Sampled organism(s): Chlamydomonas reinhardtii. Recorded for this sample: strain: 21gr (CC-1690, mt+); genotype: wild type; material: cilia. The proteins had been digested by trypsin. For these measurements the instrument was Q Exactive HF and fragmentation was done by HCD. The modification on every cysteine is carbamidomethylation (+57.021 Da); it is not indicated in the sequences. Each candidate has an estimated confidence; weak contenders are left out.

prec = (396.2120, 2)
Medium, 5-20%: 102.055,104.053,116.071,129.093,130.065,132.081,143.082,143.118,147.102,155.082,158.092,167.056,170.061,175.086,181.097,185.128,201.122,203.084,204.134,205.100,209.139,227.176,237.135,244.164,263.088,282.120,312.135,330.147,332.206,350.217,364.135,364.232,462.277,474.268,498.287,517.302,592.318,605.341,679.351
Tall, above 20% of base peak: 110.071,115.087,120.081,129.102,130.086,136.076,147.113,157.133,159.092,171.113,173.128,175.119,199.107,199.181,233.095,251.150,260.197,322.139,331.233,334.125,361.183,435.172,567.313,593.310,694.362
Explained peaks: 147.11 y1; 260.20 y2; 331.23 y3; 462.28 y4; 593.31 y5; 694.36 y6; 199.11 b2; 330.15 b3; 129.10 y1-H2O; 130.09 y1-NH3; 181.10 b2-H2O; 312.14 b3-H2O; 171.11 a2; 334.13 internal MMA; 364.14 internal TMM; 435.17 internal TMMA; 104.05 Imm-M
Sequence: PTMMALK
Probability correct: 0.99
Modifications: none; Theoretical neutral mass: 790.4081 Da; Error: +1.7 ppm; Cleavages seen: 6 of 6; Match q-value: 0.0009; Species: Chlamydomonas reinhardtii; Observed mass: 790.409 Da; Peptide ends: one end was not made by the enzyme